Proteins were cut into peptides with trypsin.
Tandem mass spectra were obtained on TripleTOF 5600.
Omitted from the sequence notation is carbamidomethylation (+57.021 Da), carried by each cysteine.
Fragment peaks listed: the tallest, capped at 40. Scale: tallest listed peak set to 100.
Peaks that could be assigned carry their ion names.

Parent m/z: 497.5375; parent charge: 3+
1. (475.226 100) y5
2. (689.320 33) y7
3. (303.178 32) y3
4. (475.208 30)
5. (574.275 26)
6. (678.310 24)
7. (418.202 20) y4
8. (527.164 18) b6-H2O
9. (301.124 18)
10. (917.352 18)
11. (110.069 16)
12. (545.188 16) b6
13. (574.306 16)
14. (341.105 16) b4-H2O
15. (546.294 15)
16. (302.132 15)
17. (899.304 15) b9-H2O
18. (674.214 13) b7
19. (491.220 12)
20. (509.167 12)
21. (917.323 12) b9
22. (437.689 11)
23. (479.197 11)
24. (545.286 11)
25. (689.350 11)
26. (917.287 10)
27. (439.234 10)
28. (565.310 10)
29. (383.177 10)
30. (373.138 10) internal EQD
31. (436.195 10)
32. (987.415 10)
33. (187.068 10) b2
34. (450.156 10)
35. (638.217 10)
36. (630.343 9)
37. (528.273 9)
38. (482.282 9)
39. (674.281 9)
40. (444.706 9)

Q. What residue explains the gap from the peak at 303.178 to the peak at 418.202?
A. Difference 115.024, in line with aspartate (D) (residue mass 115.027).

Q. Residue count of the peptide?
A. Peptide length = 15 residues.

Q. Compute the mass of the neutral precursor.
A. Multiplying (m/z − 1.00728) by 3 gives a neutral mass of 1489.591 Da.

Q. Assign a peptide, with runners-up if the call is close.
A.
1. EGGDGEEQDVGDAGR, high